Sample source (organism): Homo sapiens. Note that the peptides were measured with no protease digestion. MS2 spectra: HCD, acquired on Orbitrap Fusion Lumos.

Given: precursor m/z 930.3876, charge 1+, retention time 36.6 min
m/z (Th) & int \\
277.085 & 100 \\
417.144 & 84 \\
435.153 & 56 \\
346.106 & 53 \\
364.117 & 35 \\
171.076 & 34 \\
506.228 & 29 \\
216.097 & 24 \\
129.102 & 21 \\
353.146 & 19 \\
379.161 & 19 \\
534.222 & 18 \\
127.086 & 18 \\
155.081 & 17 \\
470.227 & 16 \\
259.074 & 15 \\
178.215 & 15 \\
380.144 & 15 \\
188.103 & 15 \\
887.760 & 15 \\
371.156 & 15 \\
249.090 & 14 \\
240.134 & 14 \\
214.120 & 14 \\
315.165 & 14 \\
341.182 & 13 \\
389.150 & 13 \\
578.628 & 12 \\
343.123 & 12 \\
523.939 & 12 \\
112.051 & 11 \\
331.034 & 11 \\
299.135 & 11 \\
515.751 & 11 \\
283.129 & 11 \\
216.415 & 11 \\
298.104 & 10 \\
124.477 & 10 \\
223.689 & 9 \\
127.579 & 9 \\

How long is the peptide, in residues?
Number of residues: 8.

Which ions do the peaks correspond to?
283.129 y2, 277.085 b2, 364.117 b3, 435.153 b4, 534.222 b5, 379.161 y3-H2O, 371.156 b4-CH4SO, 417.144 b4-H2O, 470.227 b5-CH4SO, 249.090 a2, 506.228 a5, 315.165 VNT internal

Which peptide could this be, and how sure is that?
M[Oxidation]ESAVNTY [99%]

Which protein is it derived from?
Ankyrin repeat and BTB/POZ domain-containing protein 2 (ABTB2, Q8N961), residues 949 to 956.